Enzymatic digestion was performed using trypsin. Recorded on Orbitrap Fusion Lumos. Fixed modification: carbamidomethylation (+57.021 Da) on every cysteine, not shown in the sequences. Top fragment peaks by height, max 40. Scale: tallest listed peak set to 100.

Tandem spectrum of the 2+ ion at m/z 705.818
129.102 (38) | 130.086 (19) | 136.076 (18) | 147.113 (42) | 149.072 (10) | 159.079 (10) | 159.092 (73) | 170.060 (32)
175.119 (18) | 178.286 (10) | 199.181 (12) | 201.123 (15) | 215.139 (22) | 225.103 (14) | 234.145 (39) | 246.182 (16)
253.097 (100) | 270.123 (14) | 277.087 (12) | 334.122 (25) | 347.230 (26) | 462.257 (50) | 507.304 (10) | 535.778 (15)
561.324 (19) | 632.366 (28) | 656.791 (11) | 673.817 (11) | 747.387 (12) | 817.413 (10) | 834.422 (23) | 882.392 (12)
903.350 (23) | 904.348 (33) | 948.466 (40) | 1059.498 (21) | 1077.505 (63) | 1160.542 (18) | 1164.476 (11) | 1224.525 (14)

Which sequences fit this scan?
WM[Oxidation]ENSDAVDLSK
Conf.: 99%
Other contenders: nothing close

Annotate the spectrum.
y1-H2O = 129.102; y1-NH3 = 130.086; y1 = 147.113; imm. W = 159.092; internal-LS = 201.123; y2 = 234.145; b2-CH4SO = 270.123; internal-M[Oxidation]E = 277.087; b2 = 334.122; y3 = 347.230; y4 = 462.257; y5 = 561.324; y6 = 632.366; prec-CH4SO++ = 673.817; y7 = 747.387; y8 = 834.422; y9 = 948.466; y10-H2O = 1059.498; y10 = 1077.505; y11-CH4SO = 1160.542